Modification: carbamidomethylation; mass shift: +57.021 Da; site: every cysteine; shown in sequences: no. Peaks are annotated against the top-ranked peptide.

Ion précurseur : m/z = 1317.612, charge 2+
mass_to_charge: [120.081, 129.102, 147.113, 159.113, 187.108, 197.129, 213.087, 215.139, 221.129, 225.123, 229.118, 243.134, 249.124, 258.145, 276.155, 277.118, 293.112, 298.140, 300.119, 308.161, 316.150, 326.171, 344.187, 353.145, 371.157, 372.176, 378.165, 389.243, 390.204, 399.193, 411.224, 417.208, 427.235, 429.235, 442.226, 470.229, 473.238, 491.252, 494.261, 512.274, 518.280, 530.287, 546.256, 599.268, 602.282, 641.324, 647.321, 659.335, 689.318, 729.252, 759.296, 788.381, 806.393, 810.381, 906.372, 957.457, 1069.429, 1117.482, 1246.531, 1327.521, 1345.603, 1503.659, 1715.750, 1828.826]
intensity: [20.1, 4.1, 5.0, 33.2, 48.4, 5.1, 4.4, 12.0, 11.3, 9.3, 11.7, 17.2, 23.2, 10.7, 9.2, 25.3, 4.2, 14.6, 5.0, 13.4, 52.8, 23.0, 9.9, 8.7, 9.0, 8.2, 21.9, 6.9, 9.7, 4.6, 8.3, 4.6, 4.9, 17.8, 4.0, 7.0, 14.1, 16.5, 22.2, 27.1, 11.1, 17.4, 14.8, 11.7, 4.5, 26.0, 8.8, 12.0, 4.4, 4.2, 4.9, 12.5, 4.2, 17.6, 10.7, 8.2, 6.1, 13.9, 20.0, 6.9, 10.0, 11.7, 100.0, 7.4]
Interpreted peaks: 147.11 = y1, 276.16 = y2, 389.24 = y3, 518.28 = y4, 647.32 = y5, 810.38 = y6, 957.46 = y7, 1117.48 = y8, 1246.53 = y9, 1345.60 = y10, 1503.66 = y12, 1715.75 = y14, 1828.83 = y15, 187.11 = b2, 316.15 = b3, 429.24 = b4, 530.29 = b5, 806.39 = b7, 129.10 = y1-H2O, 258.15 = y2-H2O, 298.14 = b3-H2O, 411.22 = b4-H2O, 512.27 = b5-H2O, 659.34 = b6-H2O, 788.38 = b7-H2O, 159.11 = a2, 197.13 = internal LT-H2O, 213.09 = internal PD, 215.14 = internal LT, 221.13 = internal TF-CO, 225.12 = internal EL-H2O, 229.12 = internal VE, 243.13 = internal EL, 249.12 = internal TF, 277.12 = internal FE, 293.11 = internal YE, 300.12 = internal PDS, 326.17 = internal LPD, 371.16 = internal PDSA, 372.18 = internal EEI, 378.17 = internal TFE, 390.20 = internal FEL, 491.25 = internal ELTF, 599.27 = internal PDSAVE, 120.08 = F immonium
Candidates, best first: {"SVELTFELPDSAVECFYEEIEK": 0.99}
Elemental formula: C118H176N24O42S; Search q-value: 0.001; Organism: Spodoptera frugiperda; Neutral mass: 2633.209 Da

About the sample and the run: The study's record names Spodoptera frugiperda and Trichoplusia ni. Conditions of this sample: strain: Sf21; material: cells; extract: tryptic peptides, high pH reversed-phase prefractionated; method: MaxQuant Andromeda peak list, HCD FTMS. The digest was prepared with trypsin. Multiply charged fragments may be listed at their singly charged m/z, since the data were charge-deconvoluted.